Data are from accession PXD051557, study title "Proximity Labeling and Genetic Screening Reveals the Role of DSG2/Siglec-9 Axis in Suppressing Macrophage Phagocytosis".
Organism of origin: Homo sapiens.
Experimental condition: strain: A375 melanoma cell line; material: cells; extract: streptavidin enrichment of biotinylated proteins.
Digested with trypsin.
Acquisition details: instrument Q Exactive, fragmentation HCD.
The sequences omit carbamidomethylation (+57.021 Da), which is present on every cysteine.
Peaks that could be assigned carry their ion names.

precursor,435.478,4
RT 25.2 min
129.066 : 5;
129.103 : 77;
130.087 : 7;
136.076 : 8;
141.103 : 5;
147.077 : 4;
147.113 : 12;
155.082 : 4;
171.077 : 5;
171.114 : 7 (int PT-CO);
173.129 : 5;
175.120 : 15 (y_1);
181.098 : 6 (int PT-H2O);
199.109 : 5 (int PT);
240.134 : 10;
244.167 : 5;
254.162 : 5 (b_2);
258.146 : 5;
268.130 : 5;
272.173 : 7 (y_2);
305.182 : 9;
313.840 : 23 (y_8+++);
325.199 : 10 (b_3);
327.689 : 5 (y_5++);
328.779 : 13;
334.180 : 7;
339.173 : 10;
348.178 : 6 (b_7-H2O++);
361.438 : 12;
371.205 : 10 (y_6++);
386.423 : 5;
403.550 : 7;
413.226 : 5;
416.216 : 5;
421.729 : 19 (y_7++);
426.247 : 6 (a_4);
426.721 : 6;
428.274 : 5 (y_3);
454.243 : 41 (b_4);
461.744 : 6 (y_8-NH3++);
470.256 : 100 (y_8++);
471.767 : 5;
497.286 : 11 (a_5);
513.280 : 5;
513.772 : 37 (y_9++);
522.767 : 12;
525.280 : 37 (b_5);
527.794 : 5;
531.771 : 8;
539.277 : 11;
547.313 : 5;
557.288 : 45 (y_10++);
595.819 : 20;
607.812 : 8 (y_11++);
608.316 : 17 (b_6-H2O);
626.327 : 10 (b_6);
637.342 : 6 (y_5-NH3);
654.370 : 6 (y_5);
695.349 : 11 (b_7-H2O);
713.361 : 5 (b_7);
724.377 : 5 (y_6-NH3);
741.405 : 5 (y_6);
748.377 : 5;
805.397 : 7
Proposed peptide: RPAEATSSPTSPERPR - firm
Explained intensity: 60% | Bond coverage: 13 of 15 | From protein: Multiple myeloma tumor-associated protein 2 (MMTAG2, Q9BU76) | Location: 210-225 | Taxon: Homo sapiens | Precursor neutral mass: 1737.883 Da | Residues the ladder does not order: R1-P2, P12-E13